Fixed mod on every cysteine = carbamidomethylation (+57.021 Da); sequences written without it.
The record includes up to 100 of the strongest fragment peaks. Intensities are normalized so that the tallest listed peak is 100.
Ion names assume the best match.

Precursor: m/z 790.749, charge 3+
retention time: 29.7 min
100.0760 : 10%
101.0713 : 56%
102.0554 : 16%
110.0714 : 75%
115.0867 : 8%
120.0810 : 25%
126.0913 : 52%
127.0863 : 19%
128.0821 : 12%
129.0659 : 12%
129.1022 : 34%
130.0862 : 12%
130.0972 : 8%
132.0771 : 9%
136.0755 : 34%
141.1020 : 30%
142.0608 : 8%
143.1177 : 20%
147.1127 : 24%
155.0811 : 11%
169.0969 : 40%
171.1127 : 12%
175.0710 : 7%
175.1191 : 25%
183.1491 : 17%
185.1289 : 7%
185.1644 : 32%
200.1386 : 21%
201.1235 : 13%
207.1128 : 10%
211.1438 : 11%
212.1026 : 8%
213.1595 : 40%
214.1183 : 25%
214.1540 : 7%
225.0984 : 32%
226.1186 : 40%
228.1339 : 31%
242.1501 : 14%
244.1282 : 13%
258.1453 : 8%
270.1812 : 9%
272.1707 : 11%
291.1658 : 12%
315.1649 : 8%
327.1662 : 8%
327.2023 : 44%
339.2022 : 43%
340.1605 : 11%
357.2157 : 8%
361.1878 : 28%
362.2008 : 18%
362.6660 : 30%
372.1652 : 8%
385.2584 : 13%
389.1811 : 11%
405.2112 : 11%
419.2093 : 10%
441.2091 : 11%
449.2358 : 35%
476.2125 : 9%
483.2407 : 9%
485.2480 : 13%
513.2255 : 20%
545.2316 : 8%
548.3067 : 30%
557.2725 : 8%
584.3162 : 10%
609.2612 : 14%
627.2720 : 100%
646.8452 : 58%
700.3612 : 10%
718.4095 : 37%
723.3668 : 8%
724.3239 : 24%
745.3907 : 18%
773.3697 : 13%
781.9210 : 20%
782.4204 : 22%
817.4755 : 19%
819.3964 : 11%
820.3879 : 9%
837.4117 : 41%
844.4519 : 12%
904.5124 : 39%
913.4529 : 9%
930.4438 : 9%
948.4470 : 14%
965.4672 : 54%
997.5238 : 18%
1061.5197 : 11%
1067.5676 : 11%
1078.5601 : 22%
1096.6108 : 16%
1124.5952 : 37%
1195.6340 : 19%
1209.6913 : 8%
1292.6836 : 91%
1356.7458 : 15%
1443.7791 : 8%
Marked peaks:
  147.1127 y1 +K
  291.1658 y3 +GS
  362.2008 y4 +A
  449.2358 y5 +S
  548.3067 y6 +V
  718.4095 y7 +K(+42.01)
  817.4755 y8 +V
  904.5124 y9 +S
  1067.5676 y10 +Y
  1124.5952 y11 +G
  1195.6340 y12 +A
  1292.6836 y13 +P
  646.8452 y13(2+)
  212.1026 b2 +NP
  340.1605 b3 +Q
  441.2091 b4 +T
  627.2720 b6 +GE
  724.3239 b7 +P
  837.4117 b8 +I
  965.4672 b9 +Q
  1078.5601 b10 +I
  129.1022 y1-H2O
  130.0862 y1-NH3
  609.2612 b6-H2O
  819.3964 b8-H2O
  820.3879 b8-NH3
  948.4470 b9-NH3
  1061.5197 b10-NH3
  226.1186 internal PAG
  258.1453 internal VSA
  315.1649 internal VSAG
  327.1662 internal PQT
  339.2022 internal PIQ
  357.2157 internal SVK(+42.01)
  389.1811 internal PAGY
  476.2125 internal PAGYS
  101.0713 imm Q
  102.0554 imm E
  126.0913 imm K(ac)-NH3
  136.0755 imm Y
  143.1177 imm K(ac)
Putative peptide: NPQTGEPIQIPAGYSVK(+42.01)VSAGSK
Match probability: 0.98
Mods: acetylation on K17 | Chemical formula: C104H168N28O35 | Monoisotopic mass: 2369.2227 Da | Backbone bonds with an ion: 19 of 22 | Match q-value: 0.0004 | Protein match: DNA-binding protein HU 1 (hup1, P0A3H5) | Residues: 63-85 | Precursor neutral mass: 2369.225 Da | Order taken from the database: N1-P2, G5-E6, G21-S22

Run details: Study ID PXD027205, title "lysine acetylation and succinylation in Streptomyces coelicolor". The sample analysed here came from Streptomyces coelicolor. The study maps lysine acetylation and succinylation in Streptomyces coelicolor and tests how deleting the sirtuin-type deacylases CobB1 and CobB2 changes them. Wild type was profiled for the acetylome, and wild type, ∆SccobB1 and ∆SccobB2 were quantified in three biological replicates after antibody enrichment of acetylated or succinylated peptides. Proteolysis was carried out with trypsin. Data were collected with HCD fragmentation on Q Exactive HF-X.